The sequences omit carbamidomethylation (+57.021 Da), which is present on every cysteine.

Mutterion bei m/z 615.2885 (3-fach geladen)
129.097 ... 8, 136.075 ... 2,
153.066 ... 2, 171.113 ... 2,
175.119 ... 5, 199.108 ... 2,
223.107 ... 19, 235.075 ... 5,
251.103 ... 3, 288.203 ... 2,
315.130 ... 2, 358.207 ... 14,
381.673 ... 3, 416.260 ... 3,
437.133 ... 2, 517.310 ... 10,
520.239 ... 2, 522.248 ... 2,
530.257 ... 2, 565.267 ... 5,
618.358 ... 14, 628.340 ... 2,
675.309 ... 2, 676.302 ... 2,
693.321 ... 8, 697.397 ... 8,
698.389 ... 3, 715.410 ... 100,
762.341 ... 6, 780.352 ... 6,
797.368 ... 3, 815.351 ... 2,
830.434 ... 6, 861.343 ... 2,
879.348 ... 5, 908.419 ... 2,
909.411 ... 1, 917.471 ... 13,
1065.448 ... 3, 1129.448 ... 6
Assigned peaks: 175.119 -> y1 +R, 288.203 -> y2 +L, 416.260 -> y3 +Q, 517.310 -> y4 +T, 618.358 -> y5 +T, 715.410 -> y6 +P, 358.207 -> y6++, 830.434 -> y7 +D, 917.471 -> y8 +S, 251.103 -> b2 +SY, 565.267 -> b5 +KGE, 693.321 -> b6 +Q, 780.352 -> b7 +S, 1129.448 -> b10 +M(ox)SD, 697.397 -> y6-H2O, 698.389 -> y6-NH3, 675.309 -> b6-H2O, 676.302 -> b6-NH3, 762.341 -> b7-H2O, 381.673 -> b7-H2O++, 1065.448 -> b10-CH4SO, 223.107 -> a2, 171.113 -> internal PT-CO, 199.108 -> internal PT, 235.075 -> internal SM(ox), 315.130 -> internal GEQ, 437.133 -> internal SM(ox)SD, 136.075 -> Y immonium
What it could be: {"SYKGEQSM(ox)SDPTTQLR": "99%"}
Formula: C75H122N22O30S | Monoisotopic mass: 1842.8418 Da | Precursor mass error: +1.0 ppm | Share of listed intensity explained: 89% | Backbone bonds with an ion: 12 of 15 | Order taken from the database: S1-Y2, K3-E5

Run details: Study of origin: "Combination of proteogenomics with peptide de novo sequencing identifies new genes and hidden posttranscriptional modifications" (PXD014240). The sample derives from Sordaria macrospora. The digest was prepared with trypsin.